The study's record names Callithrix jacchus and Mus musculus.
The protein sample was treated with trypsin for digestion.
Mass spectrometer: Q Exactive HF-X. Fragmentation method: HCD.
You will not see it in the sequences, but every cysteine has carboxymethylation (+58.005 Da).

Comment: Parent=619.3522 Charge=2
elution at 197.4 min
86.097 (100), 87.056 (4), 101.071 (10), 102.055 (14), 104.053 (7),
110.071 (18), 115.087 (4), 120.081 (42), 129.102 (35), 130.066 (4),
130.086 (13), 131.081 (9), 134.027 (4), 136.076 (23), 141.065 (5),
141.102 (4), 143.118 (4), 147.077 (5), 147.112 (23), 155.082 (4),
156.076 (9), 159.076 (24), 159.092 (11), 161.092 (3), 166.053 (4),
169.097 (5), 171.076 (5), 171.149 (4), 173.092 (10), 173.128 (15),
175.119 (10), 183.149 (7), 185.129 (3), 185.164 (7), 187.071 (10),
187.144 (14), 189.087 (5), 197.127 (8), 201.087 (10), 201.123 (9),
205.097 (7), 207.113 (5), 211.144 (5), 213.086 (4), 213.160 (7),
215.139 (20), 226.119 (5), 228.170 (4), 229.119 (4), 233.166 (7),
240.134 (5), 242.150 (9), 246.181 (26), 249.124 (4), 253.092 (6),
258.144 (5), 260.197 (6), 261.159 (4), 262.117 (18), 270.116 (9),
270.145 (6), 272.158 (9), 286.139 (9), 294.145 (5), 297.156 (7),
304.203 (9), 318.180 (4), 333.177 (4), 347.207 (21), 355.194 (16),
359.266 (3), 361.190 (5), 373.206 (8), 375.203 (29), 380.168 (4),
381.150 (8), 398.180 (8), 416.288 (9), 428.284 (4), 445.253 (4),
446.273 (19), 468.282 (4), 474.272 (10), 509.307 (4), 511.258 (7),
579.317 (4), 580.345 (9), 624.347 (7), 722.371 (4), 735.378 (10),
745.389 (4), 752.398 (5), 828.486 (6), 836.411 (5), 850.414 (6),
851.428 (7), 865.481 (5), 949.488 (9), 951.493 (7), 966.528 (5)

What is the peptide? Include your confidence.
SALTIQLIQNH (firm)

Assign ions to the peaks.
- 86.097: imm L/I
- 87.056: imm N
- 101.071: imm Q
- 110.071: imm H
- 131.081: a2
- 141.065: b2-H2O
- 156.076: y1
- 159.076: b2
- 253.092: y2-NH3
- 270.116: y2
- 272.158: b3
- 355.194: b4-H2O
- 373.206: b4
- 381.150: y3-NH3
- 398.180: y3
- 468.282: b5-H2O
- 511.258: y4
- 624.347: y5
- 735.378: y6-NH3
- 752.398: y6
- 865.481: y7
- 949.488: y8-NH3
- 966.528: y8

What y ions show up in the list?
y1, y2, y3, y4, y5, y6, y7 and y8.

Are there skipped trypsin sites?
None present.